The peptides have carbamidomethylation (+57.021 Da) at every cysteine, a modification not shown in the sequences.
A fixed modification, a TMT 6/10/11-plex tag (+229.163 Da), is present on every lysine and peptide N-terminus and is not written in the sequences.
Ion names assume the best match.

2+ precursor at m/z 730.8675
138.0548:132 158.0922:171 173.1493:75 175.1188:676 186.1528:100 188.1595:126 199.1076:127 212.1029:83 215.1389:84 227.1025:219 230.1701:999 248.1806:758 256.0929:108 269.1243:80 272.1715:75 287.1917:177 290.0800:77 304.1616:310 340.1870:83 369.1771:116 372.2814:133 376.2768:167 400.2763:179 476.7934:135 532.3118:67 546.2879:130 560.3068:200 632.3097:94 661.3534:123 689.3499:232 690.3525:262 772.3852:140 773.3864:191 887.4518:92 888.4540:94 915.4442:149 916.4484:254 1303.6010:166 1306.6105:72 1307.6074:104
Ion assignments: y1-NH3 = 158.0922, y1 = 175.1188, tag ion = 230.1701, b1 = 287.1917, y2 = 304.1616, int PEL = 340.1870, a2 = 372.2814, b2 = 400.2763, a3 = 532.3118, y4 = 546.2879, b3 = 560.3068, a4 = 661.3534, b4 = 689.3499, y6 = 772.3852, a6 = 887.4518, a6 M+1 = 888.4540, b6 = 915.4442
Hits:
1) GLCEPELEER, 99%
PTMs: only the fixed ones; Calculated monoisotopic mass: 1459.7180 Da; Precursor error: +1.7 ppm; Intensity explained: 52%; Cleavages seen: 7 of 9; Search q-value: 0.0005; Protein: NEDD4-binding protein 1 (N4bp1, D3ZT79); Species: Rattus norvegicus; Residues the ladder does not order: P5-E6, L7-E8

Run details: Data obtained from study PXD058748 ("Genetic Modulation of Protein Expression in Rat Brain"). The sample derives from Rattus norvegicus. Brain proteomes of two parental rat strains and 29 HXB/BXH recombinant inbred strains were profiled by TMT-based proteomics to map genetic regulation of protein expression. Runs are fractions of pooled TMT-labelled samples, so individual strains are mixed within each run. The sample: material: whole brain. The enzyme used for digestion was trypsin. Peptides were fragmented with HCD and the spectra were recorded on Orbitrap Fusion.